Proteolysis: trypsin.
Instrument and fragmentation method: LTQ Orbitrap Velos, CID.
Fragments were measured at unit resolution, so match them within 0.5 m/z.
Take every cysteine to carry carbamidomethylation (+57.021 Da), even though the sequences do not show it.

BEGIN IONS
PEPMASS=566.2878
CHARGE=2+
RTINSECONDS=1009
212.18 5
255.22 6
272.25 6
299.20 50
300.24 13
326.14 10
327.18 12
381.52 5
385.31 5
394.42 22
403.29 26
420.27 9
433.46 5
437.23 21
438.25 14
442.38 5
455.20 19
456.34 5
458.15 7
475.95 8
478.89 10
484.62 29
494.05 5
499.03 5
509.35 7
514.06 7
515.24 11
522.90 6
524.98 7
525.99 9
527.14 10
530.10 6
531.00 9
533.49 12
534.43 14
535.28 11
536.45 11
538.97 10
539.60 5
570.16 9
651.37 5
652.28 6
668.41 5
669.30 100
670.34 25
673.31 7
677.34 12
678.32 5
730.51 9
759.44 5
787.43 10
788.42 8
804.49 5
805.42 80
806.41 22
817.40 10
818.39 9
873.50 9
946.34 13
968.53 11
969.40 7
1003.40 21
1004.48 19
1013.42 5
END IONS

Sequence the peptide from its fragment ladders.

Precursor m/z = 566.2878, charge = 2+, neutral mass = 1130.561 Da.

Starting from water plus a proton (19.018), the y series reads from the C-terminus:
y ion 212.18: +193.16 = a gap (residues unknown)
y ion 326.14: +113.96 = N
y ion 455.20: +129.06 = E
y ion 570.16: +114.96 = D
y ion 669.30: +99.14 = V
y ion 805.42: +136.12 = a gap (residues unknown)
y ion 968.53: +163.11 = Y
Step from the final y ion to the whole peptide (MH+): 163.04 = Y

b series, N-terminal end first, starting from the mass of a proton (1.007):
b2 327.18: +326.17 = maybe Y + Y
b ion 677.34: +350.16 = a gap (residues unknown)

Putting the steps together: YY(136.12 Da)VDEN(193.16 Da). This is not a full sequence.

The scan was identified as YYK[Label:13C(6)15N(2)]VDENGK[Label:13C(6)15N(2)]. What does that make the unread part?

136.12: K[Label:13C(6)15N(2)], 136.109 by calculation
193.16: GK[Label:13C(6)15N(2)], 193.131 by calculation
Peptide mass: 1130.558 Da (calculated).

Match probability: 0.99
Ions assigned:
y2	212.18
a2	299.20
y3	326.14
b2	327.18
y7++	403.29
y4-H2O	437.23
y4	455.20
y4 isotope	456.34
y5	570.16
y6-H2O	651.37
y6-NH3	652.28
y6	669.30
y6 isotope	670.34
b5	677.34
b5 isotope	678.32
y7-H2O	787.43
y7	805.42
y8	968.53
y8 isotope	969.40